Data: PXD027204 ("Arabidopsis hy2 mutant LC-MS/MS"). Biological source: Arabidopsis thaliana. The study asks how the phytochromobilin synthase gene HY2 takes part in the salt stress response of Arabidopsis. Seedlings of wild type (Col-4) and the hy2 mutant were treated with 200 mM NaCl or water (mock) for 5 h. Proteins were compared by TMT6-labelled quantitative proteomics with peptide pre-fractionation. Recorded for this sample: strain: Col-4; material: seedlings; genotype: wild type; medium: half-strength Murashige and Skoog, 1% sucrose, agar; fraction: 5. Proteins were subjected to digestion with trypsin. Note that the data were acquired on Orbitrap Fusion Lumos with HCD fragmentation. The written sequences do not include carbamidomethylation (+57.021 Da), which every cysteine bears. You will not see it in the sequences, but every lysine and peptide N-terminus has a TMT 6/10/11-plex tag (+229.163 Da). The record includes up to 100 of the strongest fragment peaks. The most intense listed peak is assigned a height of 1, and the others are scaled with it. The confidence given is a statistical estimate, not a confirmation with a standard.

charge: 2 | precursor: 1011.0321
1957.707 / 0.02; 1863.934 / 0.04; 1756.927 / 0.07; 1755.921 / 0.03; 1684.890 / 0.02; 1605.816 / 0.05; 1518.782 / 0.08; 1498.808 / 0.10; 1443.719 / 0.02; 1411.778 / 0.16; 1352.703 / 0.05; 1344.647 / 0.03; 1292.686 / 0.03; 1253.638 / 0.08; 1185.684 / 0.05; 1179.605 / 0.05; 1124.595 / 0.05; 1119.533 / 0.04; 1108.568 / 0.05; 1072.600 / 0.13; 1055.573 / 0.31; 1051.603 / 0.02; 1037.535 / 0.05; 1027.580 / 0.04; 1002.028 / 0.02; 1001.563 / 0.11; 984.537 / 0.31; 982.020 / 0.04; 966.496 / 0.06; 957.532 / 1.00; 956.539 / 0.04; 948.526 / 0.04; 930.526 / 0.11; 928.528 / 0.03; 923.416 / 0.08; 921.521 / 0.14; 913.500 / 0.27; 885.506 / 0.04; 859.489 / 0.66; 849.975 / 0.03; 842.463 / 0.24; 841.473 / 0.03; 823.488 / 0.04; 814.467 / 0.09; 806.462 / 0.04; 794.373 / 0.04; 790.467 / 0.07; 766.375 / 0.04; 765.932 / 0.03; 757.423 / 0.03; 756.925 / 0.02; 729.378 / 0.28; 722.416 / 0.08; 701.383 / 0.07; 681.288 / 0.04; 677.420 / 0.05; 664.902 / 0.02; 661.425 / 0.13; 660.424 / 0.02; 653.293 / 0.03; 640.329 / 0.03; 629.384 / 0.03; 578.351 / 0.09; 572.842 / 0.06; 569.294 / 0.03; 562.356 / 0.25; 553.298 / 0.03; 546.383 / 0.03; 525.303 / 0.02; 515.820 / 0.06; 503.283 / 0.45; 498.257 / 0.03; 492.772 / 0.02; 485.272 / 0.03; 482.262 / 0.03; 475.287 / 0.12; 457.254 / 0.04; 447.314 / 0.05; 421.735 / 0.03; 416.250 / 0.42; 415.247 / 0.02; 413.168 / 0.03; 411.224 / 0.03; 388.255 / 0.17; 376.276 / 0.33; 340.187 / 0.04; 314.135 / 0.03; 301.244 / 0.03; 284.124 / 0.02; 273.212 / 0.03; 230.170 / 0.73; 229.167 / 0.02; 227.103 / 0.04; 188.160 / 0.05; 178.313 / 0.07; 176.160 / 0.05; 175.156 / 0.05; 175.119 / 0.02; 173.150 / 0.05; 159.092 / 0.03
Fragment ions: y_1 = 376.276 | y_2 = 578.351 | y_3 = 677.420 | y_4 = 806.462 | y_5 = 966.496 | y_6 = 1037.535 | y_7 = 1108.568 | y_8 = 1179.605 | y_9 = 1292.686 | y_11 = 1518.782 | y_12 = 1605.816 | b_1 = 416.250 | b_2 = 503.283 | b_4 = 729.378 | b_5 = 842.463 | b_6 = 913.500 | b_7 = 984.537 | b_8 = 1055.573 | b_10 = 1344.647 | b_11 = 1443.719 | b_2-H2O = 485.272 | a_1 = 388.255 | a_2 = 475.287 | a_4 = 701.383 | a_5 = 814.467 | a_6 = 885.506 | a_7 = 956.539 | a_8 = 1027.580 | prec-H2O++ = 1002.028 | SPE internal = 314.135 | PEL internal = 340.187 | PELA internal = 411.224 | PELAA internal = 482.262 | PELAAA internal = 553.298 | immonium W = 159.092 | tag ion = 230.170
Match: WSPELAAACEVW(ox)K (prob. 0.90)
Molecular formula: C87[13C]8H143N19[15N]2O25S
Explained intensity: 49%
Bonds covered: 11 of 12
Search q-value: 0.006